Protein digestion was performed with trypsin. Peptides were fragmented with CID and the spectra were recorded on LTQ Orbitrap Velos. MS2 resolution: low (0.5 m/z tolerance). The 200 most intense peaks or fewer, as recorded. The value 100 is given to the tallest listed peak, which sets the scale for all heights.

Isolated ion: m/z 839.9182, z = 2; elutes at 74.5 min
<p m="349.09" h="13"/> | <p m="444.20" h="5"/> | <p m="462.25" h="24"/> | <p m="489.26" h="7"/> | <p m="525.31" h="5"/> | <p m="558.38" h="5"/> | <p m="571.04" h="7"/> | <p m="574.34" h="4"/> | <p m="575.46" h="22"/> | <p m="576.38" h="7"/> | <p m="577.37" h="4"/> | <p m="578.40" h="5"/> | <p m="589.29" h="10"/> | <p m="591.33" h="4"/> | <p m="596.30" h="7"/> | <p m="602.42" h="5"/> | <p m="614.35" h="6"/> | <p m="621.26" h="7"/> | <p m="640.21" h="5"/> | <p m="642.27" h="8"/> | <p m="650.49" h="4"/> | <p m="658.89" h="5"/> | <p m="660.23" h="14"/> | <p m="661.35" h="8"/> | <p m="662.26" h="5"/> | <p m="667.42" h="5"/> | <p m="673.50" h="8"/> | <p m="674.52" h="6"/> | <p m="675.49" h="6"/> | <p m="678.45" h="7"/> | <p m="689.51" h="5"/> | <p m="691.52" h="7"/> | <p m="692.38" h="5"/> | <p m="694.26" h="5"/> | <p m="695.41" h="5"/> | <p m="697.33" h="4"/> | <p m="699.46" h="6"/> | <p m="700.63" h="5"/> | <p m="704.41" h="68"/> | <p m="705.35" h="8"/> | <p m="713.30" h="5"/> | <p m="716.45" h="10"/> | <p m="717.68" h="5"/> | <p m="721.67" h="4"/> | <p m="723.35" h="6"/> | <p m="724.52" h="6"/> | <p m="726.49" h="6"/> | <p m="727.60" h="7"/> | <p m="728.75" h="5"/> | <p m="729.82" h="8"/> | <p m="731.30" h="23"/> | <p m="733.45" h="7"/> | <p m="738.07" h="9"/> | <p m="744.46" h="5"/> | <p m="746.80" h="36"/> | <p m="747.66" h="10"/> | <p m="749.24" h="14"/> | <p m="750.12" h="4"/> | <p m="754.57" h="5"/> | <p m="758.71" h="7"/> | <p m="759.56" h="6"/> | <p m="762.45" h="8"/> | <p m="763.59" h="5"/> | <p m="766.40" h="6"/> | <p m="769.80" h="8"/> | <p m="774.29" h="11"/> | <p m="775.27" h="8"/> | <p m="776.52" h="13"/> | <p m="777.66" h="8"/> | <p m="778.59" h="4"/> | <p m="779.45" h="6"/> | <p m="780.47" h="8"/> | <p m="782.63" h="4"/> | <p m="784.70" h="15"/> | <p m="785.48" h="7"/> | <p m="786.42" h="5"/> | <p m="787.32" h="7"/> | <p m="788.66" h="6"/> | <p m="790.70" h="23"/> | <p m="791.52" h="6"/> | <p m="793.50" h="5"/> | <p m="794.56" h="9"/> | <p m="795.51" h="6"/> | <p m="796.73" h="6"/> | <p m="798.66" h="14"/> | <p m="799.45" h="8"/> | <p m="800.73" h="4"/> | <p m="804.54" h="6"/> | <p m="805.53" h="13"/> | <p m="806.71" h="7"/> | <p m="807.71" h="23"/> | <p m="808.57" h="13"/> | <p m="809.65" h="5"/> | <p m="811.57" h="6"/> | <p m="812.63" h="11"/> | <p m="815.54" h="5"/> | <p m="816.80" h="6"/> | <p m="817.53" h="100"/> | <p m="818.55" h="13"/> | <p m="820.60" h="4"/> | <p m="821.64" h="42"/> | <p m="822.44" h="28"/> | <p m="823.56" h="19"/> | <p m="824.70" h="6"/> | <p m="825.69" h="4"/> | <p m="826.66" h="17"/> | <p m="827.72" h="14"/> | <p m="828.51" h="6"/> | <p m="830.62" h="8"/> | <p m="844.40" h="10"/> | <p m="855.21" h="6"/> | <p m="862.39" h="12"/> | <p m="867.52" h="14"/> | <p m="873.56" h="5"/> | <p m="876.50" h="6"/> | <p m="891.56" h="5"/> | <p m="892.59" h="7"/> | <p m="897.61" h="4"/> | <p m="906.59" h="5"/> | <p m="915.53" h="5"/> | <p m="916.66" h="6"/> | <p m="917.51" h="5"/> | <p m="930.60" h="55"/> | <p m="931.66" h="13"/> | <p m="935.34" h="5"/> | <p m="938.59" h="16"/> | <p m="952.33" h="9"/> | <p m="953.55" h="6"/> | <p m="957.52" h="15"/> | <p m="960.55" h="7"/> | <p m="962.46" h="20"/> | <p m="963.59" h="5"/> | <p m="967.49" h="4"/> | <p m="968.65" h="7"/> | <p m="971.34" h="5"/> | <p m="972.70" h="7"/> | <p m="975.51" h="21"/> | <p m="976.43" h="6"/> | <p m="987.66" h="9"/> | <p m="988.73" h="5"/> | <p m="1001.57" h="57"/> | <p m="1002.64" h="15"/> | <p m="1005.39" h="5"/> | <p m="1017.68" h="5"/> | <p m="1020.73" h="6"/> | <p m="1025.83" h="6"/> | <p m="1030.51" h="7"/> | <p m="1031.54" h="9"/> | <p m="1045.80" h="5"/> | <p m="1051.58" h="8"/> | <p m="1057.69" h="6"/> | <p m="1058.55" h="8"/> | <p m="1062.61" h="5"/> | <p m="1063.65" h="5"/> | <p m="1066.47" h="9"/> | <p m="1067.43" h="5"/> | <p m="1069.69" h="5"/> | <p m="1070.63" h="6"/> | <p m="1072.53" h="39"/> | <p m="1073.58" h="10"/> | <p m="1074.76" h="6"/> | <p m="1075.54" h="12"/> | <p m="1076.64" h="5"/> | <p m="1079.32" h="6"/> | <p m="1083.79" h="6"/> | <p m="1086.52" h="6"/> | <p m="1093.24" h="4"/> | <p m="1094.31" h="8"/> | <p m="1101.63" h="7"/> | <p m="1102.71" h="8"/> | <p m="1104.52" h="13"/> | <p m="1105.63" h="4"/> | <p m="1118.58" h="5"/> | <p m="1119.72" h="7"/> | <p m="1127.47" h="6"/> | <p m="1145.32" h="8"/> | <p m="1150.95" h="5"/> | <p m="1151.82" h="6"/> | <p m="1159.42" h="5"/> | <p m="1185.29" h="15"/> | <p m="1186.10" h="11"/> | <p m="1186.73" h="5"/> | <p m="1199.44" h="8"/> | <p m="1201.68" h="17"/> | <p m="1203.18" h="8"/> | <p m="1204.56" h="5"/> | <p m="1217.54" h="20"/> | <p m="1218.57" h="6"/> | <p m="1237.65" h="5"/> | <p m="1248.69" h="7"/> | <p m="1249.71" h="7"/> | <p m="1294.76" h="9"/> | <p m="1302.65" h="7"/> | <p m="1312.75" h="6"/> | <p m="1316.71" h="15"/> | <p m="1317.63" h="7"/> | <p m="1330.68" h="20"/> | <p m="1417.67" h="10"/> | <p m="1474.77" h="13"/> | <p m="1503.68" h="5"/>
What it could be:
* GM(+15.99)GTDEAAIIEILSSR [0.99]
Molecular formula: C69H119N19O27S | Calculated monoisotopic mass: 1677.8244 Da | Precursor mass error: -1.5 ppm | Cleavages seen: 11 of 15 | Neutral mass: 1677.822 Da | Order not shown by the fragments: G1-M2, G3-T4, S14-R16
Ions assigned:
- y(7), 817.53
- y(6), 704.41
- y(9), 1001.57
- y(8), 930.60
- y(10), 1072.53
- y(4), 462.25
- b(8)-H2O, 731.30
- y(5), 575.46
- b(10), 975.51
- b(13), 1330.68
- b(12), 1217.54
- y(11), 1201.68
- b(10)-H2O, 957.52
- y(9) 13C, 1002.64
- y(12), 1316.71
- b(7)-H2O, 660.23
- b(8), 749.24
- y(7) 13C, 818.55
- b(11), 1104.52
- y(14), 1474.77
- y(3), 349.09
- y(8) 13C, 931.66
- b(9), 862.39
- b(9)-H2O, 844.40
- b(14) or y(13), 1417.67
- b(6)-H2O, 589.29
- y(10) 13C, 1073.58
- y(14)^2, 738.07
- y(6) 13C, 705.35
- b(7)-H2O 13C, 661.35
- y(5) 13C, 576.38
- y(12) 13C, 1317.63
- b(12) 13C, 1218.57
- b(11)-H2O, 1086.52
- b(13)-H2O, 1312.75
- b(10) 13C, 976.43
- y(5)-NH3, 558.38
- b(11) 13C, 1105.63
- b(8) 13C, 750.12